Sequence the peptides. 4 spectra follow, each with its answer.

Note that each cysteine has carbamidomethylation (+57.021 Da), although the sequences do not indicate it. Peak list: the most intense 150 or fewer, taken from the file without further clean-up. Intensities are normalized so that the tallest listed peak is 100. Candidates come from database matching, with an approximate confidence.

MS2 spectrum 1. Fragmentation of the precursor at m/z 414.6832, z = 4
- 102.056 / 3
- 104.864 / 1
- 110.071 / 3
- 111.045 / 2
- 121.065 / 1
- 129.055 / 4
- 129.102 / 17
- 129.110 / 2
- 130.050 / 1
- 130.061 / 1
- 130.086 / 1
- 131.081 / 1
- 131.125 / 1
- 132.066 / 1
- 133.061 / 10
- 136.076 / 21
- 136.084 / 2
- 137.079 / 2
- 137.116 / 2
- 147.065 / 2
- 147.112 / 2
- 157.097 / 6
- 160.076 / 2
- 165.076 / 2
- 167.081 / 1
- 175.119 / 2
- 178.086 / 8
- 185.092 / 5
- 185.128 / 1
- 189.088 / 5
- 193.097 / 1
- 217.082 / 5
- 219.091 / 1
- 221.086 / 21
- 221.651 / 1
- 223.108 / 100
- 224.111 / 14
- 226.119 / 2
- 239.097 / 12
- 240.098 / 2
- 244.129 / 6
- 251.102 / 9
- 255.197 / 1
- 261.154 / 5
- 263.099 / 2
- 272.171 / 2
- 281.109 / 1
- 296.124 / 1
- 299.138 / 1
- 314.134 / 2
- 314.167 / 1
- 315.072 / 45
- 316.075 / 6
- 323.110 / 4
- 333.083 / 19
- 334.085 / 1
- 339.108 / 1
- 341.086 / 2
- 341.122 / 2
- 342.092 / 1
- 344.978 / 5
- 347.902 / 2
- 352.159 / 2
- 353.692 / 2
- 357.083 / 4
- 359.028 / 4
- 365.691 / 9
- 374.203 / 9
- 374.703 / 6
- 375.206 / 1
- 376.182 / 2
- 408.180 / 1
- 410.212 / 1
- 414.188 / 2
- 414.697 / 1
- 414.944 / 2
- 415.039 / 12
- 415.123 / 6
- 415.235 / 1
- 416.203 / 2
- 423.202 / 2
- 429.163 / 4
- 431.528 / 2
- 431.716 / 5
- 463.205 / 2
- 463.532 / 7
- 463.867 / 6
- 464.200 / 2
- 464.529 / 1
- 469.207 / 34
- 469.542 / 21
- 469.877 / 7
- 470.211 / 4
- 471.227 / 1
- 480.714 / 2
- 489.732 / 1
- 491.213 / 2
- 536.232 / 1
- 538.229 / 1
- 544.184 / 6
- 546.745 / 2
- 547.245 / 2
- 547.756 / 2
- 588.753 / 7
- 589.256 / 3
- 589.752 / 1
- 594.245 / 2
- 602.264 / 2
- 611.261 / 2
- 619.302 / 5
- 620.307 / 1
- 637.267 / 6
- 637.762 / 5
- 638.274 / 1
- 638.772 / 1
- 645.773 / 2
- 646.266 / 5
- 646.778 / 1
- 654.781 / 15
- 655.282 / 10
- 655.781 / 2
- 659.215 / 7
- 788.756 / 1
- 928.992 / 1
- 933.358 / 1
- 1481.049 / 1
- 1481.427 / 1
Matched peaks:
a2 223.108
y12³⁺ 469.207
y12³⁺ iso1 469.542
Imm-Y 136.076
y11²⁺ 654.781
a2 iso1 224.111
y1 133.061
y11²⁺ iso1 655.282
y6²⁺ 374.203
b2 251.102
y6-NH3²⁺ 365.691
internal PSEDDD 659.215
y12³⁺ iso2 469.877
internal PS-CO 157.097
y6²⁺ iso1 374.703
internal PSEDD 544.184
y2-NH3 244.129
y11-NH3²⁺ 646.266
y7²⁺ 431.716
internal PS 185.092
internal SE-CO 189.088
internal SE 217.082
y5 619.302
y2 261.154
y12³⁺ iso3 470.211
internal PSED 429.163
Imm-E 102.056
Imm-Y iso1 137.079
y4 491.213
y10²⁺ 611.261
y12⁴⁺ 352.159
y3 376.182
y9²⁺ 546.745
y8-NH3²⁺ 480.714
y7-NH3²⁺ 423.202
y11-H2O²⁺ 645.773
y11²⁺ iso2 655.781
y10-H2O²⁺ 602.264
internal PSE 314.134
y9²⁺ iso1 547.245
y6²⁺ iso2 375.206
internal PS-H2O 167.081
internal PSE-H2O 296.124
y5 iso1 620.307
y2²⁺ 131.081
y9-NH3²⁺ 538.229
Sequence: SYPSEDDDKKDDKN (prob. 99%)

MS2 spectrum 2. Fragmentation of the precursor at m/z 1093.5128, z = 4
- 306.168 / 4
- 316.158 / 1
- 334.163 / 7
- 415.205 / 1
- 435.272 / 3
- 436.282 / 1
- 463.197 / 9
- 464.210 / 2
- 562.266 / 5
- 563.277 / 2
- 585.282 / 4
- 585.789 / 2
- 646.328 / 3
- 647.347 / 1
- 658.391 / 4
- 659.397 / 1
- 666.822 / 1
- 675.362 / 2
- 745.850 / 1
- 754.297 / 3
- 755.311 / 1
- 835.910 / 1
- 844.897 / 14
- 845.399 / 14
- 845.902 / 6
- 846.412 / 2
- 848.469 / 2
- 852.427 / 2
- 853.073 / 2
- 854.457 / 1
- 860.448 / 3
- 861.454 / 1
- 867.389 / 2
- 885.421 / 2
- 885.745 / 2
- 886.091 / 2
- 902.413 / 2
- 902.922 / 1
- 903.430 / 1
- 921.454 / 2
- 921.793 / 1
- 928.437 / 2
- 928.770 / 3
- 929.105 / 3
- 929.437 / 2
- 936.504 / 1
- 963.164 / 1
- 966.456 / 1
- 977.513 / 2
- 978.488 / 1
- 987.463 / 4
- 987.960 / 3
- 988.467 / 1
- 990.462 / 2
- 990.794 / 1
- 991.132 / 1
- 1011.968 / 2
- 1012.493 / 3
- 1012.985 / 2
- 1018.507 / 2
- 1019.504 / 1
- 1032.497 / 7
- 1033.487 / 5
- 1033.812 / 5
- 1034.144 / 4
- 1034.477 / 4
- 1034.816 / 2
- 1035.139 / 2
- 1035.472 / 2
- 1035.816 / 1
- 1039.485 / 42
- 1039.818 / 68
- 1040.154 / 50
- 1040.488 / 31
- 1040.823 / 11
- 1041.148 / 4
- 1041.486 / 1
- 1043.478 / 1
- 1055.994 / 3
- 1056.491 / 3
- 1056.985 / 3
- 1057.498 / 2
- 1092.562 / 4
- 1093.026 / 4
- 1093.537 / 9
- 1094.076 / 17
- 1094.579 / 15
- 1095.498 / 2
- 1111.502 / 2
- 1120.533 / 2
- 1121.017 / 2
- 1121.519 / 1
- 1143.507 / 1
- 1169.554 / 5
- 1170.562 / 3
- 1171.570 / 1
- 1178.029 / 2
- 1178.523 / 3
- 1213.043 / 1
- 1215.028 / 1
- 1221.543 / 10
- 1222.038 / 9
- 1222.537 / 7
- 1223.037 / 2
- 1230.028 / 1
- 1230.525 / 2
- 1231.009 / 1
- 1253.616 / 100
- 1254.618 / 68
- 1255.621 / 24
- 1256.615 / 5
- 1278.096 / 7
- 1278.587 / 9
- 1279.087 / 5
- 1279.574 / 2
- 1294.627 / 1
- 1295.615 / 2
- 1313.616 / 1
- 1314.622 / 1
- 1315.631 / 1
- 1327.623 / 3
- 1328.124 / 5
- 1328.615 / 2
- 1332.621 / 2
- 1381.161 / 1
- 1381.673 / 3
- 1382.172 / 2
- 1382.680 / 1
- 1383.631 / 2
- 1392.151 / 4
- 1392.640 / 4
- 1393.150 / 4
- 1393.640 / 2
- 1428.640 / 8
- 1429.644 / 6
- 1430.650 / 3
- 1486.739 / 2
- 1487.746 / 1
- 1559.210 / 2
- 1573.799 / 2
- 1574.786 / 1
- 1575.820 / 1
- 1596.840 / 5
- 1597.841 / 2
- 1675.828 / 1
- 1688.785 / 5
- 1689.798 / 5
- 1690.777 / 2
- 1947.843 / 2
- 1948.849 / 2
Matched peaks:
y27³⁺ iso1 1039.818
y27³⁺ iso2 1040.154
y27³⁺ 1039.485
y27³⁺ iso3 1040.488
y15²⁺ iso1 845.399
y15²⁺ 844.897
y22²⁺ 1221.543
y22²⁺ iso1 1222.038
internal FWE 463.197
y23²⁺ iso1 1278.587
y9 1032.497
y22²⁺ iso2 1222.537
y23²⁺ 1278.096
y15²⁺ iso2 845.902
y15 1688.785
y23²⁺ iso2 1279.087
internal FWEV 562.266
y15 iso1 1689.798
y24²⁺ iso1 1328.124
y10 1169.554
y10²⁺ 585.282
y25²⁺ 1392.151
y5 658.391
y18²⁺ 987.463
y19²⁺ iso1 1056.491
y19²⁺ 1055.994
y18²⁺ iso1 987.960
y25³⁺ iso2 929.105
y24²⁺ 1327.623
y7 860.448
y21²⁺ iso1 1178.523
y25³⁺ iso1 928.770
y19²⁺ iso2 1056.985
y10 iso1 1170.562
y22²⁺ iso3 1223.037
y16²⁺ 902.413
y25³⁺ iso3 929.437
y26³⁺ 990.462
y25-NH3²⁺ 1383.631
y24²⁺ iso2 1328.615
y21²⁺ 1178.029
y20-H2O²⁺ 1111.502
y25³⁺ 928.437
y11 1332.621
y24³⁺ 885.421
y18²⁺ iso2 988.467
y16²⁺ iso1 902.922
y7 iso1 861.454
y13²⁺ 745.850
y16²⁺ iso2 903.430
y35³⁺ 1315.631
y26³⁺ iso1 990.794
y26³⁺ iso2 991.132
y10 iso2 1171.570
y5 iso1 659.397
y11²⁺ 666.822
Sequence: (ac)-QAGQCGNQIGAKFWEVISDEHGIDPTGTYHGDSDLQLER (prob. 90%)

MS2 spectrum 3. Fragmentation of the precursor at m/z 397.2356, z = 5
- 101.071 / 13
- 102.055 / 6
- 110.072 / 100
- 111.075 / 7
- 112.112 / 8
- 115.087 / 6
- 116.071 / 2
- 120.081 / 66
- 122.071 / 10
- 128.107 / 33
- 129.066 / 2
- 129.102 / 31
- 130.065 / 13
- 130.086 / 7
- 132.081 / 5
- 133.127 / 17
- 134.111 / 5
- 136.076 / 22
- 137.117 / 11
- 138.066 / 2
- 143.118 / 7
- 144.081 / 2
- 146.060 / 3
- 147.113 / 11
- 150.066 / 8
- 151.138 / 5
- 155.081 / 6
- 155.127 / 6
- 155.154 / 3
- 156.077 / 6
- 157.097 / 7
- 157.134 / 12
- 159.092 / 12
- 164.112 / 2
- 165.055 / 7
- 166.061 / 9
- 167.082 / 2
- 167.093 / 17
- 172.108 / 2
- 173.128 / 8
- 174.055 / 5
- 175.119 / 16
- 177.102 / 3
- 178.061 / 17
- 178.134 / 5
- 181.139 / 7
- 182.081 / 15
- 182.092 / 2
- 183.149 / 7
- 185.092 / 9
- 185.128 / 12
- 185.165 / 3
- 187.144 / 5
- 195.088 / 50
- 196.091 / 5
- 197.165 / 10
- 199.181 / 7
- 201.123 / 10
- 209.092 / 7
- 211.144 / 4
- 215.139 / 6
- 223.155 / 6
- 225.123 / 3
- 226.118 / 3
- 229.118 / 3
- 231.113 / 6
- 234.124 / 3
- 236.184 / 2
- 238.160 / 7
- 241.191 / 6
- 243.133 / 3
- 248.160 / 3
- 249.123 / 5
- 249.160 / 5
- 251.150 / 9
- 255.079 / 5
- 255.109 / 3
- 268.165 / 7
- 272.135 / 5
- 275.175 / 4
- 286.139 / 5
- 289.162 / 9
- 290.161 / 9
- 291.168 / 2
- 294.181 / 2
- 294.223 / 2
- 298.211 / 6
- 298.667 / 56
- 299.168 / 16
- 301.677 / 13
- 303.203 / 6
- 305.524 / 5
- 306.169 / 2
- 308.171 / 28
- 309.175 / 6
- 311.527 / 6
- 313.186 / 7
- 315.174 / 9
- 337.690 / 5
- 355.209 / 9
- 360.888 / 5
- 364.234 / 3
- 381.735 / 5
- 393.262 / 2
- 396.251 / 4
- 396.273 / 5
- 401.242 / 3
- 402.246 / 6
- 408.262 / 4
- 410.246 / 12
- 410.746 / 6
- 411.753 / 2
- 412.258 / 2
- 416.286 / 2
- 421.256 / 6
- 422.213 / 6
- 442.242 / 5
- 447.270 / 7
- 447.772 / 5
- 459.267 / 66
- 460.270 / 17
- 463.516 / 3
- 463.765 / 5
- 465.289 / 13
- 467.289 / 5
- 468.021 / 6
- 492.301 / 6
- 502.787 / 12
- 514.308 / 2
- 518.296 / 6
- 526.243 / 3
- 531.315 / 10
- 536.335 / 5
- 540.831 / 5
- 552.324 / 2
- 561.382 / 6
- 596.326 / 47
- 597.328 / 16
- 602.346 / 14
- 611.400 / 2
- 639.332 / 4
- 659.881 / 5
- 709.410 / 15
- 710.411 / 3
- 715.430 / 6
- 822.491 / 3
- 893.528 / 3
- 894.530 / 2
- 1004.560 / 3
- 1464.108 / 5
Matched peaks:
Imm-H 110.072
y4 459.267
y5²⁺ 298.667
y5 596.326
b3 308.171
y4 iso1 460.270
y5²⁺ iso1 299.168
y5 iso1 597.328
y1 175.119
y6 709.410
y11-H2O²⁺ 602.346
Imm-Q 101.071
y9-NH3²⁺ 502.787
y6²⁺ 355.209
b3-H2O 290.161
y2 289.162
a2 143.118
y8²⁺ 447.270
internal KPS 313.186
Imm-H iso1 111.075
b4 421.256
y3 402.246
internal GHLN 422.213
internal ALI 298.211
b3 iso1 309.175
y8²⁺ iso1 447.772
y4-NH3 442.242
y12²⁺ 659.881
y2-NH3 272.135
y9-NH3 1004.560
y8 893.528
y7 822.491
y6 iso1 710.411
internal LIH 364.234
a4 393.262
y8 iso1 894.530
Sequence: LGHLNKPSIQALIHGLNR as its M+1 isotope (prob. 90%)

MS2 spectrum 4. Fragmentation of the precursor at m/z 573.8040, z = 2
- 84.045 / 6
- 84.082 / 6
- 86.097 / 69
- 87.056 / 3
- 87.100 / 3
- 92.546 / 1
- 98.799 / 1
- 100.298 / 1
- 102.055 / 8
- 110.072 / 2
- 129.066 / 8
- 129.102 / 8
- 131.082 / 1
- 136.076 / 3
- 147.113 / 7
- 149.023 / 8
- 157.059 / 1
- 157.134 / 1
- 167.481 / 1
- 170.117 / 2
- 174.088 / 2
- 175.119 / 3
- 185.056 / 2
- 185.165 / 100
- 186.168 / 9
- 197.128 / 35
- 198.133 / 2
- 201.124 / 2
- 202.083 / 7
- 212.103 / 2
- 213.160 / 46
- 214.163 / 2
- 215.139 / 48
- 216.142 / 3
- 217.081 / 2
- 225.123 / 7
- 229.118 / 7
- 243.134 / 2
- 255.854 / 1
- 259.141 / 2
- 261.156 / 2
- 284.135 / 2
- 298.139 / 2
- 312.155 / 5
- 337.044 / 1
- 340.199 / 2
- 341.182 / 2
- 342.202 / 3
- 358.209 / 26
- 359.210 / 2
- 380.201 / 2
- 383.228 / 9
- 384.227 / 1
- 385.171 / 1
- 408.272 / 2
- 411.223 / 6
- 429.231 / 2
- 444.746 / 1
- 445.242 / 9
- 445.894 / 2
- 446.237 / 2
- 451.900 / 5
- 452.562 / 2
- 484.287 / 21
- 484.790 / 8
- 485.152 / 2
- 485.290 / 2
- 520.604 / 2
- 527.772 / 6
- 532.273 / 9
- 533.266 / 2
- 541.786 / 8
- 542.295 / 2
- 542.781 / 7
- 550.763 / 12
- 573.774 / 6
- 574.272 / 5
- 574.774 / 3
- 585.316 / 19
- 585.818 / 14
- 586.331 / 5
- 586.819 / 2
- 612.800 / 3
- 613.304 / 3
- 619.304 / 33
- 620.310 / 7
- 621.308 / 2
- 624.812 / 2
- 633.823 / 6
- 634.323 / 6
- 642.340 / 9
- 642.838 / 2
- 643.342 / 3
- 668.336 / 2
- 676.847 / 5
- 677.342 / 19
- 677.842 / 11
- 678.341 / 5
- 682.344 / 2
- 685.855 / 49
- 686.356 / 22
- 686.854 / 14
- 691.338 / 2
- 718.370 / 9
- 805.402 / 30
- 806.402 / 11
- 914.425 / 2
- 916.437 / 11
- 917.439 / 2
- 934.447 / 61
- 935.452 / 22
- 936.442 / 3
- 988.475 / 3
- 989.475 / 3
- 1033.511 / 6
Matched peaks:
a2 185.165
Imm-L/I 86.097
y9 934.447
b2 213.160
y6 619.304
y8 805.402
y3 358.209
y9 iso1 935.452
y9-H2O 916.437
y8 iso1 806.402
y4 445.242
y7 718.370
a2 iso1 186.168
y5 532.273
y1-H2O 129.102
Imm-E 102.055
y6 iso1 620.310
internal VE 229.118
y1 147.113
Imm-E-H2O 84.045
y10 1033.511
b4-H2O 411.223
Imm-K-NH3 84.082
b3 342.202
Imm-L/I iso1 87.100
Imm-N 87.056
b4 429.231
b2 iso1 214.163
internal PN 212.103
y2 261.156
y3-H2O 340.199
y9-H2O iso1 917.439
y3 iso1 359.210
y6 iso2 621.308
internal ES 217.081
internal VE-CO 201.124
y3-NH3 341.182
Sequence: LVESVSSSPNK (prob. 99%)

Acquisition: Organism of origin: Homo sapiens. Frag. method: HCD.